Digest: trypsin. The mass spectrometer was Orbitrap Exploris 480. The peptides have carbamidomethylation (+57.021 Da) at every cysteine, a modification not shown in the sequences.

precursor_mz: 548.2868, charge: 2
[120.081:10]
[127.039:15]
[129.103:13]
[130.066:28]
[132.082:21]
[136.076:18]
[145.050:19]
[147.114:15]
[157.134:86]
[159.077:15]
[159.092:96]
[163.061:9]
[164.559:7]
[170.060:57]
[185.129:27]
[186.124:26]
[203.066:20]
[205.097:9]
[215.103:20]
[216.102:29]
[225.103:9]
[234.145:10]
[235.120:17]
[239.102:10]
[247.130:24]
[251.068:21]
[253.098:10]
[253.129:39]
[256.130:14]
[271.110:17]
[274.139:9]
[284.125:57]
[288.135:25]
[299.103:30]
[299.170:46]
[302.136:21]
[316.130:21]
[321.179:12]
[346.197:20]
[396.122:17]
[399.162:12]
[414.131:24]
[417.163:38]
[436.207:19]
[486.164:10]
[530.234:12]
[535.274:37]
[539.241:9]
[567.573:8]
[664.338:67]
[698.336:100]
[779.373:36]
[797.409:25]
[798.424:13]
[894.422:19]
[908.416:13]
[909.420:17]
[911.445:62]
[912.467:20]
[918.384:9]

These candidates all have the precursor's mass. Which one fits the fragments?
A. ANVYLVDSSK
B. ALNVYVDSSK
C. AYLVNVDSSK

ALNVYVDSSK (B). Matched ions (b and y): 5 for A, 10 for B and 5 for C.

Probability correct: 99%
Peaks accounted for: 147.114 [y1+], 234.145 [y2+], 321.179 [y3+], 436.207 [y4+], 535.274 [y5+], 698.336 [y6+], 797.409 [y7+], 911.445 [y8+], 185.129 [b2+], 299.170 [b3+], 129.103 [y1-H2O+], 894.422 [y8-NH3+], 157.134 [a2+], 284.125 [int. VDS-H2O], 302.136 [int. VDS], 136.076 [immonium Y]